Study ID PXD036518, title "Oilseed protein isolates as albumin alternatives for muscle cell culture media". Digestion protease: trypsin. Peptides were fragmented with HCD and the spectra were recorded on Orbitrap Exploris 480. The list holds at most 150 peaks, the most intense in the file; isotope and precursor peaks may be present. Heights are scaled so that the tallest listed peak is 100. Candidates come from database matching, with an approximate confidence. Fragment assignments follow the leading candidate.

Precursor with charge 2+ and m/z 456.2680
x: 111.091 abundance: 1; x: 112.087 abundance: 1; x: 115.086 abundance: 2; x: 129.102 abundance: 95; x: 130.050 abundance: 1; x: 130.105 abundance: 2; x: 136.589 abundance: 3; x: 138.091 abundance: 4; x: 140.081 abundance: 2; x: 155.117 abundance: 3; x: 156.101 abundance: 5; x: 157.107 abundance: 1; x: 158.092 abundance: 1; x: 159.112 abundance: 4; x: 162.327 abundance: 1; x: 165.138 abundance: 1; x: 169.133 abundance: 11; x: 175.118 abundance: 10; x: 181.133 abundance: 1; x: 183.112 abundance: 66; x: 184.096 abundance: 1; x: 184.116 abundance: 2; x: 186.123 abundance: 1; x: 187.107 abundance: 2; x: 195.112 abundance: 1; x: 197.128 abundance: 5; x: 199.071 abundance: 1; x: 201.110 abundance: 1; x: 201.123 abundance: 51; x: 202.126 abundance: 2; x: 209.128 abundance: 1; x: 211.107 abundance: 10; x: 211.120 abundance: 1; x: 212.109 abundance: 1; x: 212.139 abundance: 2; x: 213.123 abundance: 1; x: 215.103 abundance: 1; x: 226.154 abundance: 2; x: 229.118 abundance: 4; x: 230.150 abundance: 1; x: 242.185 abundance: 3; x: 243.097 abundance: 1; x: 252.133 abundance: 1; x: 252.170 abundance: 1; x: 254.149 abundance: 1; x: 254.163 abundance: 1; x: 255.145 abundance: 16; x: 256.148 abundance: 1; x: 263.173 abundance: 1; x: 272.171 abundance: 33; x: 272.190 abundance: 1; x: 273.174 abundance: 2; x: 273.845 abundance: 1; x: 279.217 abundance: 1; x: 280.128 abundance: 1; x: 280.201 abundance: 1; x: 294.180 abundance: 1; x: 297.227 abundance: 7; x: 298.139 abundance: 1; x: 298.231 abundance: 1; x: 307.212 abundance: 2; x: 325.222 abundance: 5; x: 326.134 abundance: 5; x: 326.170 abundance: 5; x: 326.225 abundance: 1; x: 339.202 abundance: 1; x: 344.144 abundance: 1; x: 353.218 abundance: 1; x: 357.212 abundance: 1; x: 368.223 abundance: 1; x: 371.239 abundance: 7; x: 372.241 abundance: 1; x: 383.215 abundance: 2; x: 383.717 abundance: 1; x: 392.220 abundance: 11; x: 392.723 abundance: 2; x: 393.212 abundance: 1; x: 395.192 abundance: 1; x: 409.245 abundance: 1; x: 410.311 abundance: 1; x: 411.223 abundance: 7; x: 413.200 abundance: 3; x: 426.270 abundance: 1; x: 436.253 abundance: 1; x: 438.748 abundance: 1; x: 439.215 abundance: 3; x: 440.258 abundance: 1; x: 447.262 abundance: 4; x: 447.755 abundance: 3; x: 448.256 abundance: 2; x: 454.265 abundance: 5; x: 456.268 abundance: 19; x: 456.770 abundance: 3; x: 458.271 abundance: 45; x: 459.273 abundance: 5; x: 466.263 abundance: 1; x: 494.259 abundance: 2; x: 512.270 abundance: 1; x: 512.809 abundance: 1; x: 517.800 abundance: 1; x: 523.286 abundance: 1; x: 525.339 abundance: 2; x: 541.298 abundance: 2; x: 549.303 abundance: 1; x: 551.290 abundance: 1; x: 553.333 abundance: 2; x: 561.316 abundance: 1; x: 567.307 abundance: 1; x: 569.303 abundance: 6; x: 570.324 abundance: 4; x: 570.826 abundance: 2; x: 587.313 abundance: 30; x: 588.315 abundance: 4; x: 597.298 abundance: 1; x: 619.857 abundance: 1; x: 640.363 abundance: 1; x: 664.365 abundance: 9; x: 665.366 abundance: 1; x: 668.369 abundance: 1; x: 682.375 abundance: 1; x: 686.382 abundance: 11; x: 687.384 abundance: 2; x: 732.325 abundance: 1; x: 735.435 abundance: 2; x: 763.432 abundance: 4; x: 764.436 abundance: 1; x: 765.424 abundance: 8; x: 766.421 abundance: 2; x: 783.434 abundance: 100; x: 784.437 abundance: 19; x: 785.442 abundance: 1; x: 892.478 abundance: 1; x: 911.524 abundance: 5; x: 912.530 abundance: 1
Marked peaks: 112.087 (immonium R-17) | 157.107 (y1-18) | 158.092 (y1-17) | 159.112 (internal SV-28) | 169.133 (internal PV-28) | 175.118 (y1) | 187.107 (internal SV) | 197.128 (internal PV) | 201.123 (internal VE-28) | 202.126 (internal VE-28 iso1) | 209.128 (b2-17) | 211.107 (internal VE-18) | 212.109 (internal VE-18 iso1) | 226.154 (b2) | 229.118 (internal VE) | 255.145 (y2-17) | 256.148 (y2-17 iso1) | 272.171 (y2) | 273.174 (y2 iso1) | 297.227 (a3) | 298.231 (a3 iso1) | 307.212 (b3-18) | 325.222 (b3) | 326.170 (internal PVE) | 326.225 (b3 iso1) | 371.239 (y3) | 372.241 (y3 iso1) | 383.215 (y7-18(2+)) | 383.717 (y7-18(2+) iso1) | 392.220 (y7(2+)) | 392.723 (y7(2+) iso1) | 413.200 (internal PVES) | 426.270 (a4) | 436.253 (b4-18) | 440.258 (y4-18) | 447.262 (precursor-18(2+)) | 447.755 (precursor-17(2+)) | 448.256 (precursor-17(2+) iso1) | 454.265 (b4) | 456.268 (precursor(2+)) | 456.770 (precursor(2+) iso1) | 458.271 (y4) | 459.273 (y4 iso1) | 512.270 (internal PVESV) | 523.286 (b5-18) | 541.298 (b5) | 569.303 (y5-18) | 587.313 (y5) | 588.315 (y5 iso1) | 640.363 (b6) | 668.369 (y6-18) | 686.382 (y6) | 687.384 (y6 iso1) | 765.424 (y7-18) | 766.421 (y7-18 iso1) | 783.434 (y7) | 784.437 (y7 iso1) | 785.442 (y7 iso2) | 911.524 (precursor) | 912.530 (precursor iso1)
Suggested sequence: KPVESVPR
Certainty: 99%
Calculated mass: 910.5236 Da; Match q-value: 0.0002; Cleavage: one end was not made by the enzyme